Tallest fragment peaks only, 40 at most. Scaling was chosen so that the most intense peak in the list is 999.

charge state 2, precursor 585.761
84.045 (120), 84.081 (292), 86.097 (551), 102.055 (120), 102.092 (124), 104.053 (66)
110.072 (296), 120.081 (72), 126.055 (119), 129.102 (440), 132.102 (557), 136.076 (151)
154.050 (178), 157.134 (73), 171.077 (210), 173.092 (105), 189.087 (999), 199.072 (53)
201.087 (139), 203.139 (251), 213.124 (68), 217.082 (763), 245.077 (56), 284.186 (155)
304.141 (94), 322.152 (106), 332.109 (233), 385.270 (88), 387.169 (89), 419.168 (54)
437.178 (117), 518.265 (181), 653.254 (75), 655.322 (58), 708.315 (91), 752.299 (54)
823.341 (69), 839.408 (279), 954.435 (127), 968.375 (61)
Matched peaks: 132.102: y1 +L | 203.139: y2 +A | 518.265: y5 +PSM | 655.322: y6 +H | 839.408: y8 +PS | 954.435: y9 +D | 217.082: b2 +SE | 332.109: b3 +D | 653.254: b6 +PSH | 419.168: b8(2+) +PS | 968.375: b9 +M | 199.072: b2-H2O | 189.087: a2 | 245.077: int. ED | 304.141: int. PSH-H2O | 322.152: int. PSH | 387.169: int. PSMA | 437.178: int. DPSH | 84.045: immonium E-H2O | 86.097: immonium L/I | 102.055: immonium E | 104.053: immonium M | 110.072: immonium H
Possible sequences:
- SEDPSHPSMAL, probability 0.99
Modifications: none
Elemental formula: C48H75N13O19S
Monoisotopic mass: 1169.5023 Da
Explained intensity: 69%
Cleavages seen: 7 of 10
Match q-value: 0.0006
Protein match: Chromodomain-helicase-DNA-binding protein 4 (CHD4, Q14839)
Position in protein: 1808-1818

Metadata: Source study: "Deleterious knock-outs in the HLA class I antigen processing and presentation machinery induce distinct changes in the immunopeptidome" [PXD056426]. Sample organism: Homo sapiens. The spectra come from peptides that were not subjected to protease digestion. Instrument used: Q Exactive HF. Fragmentation used: HCD.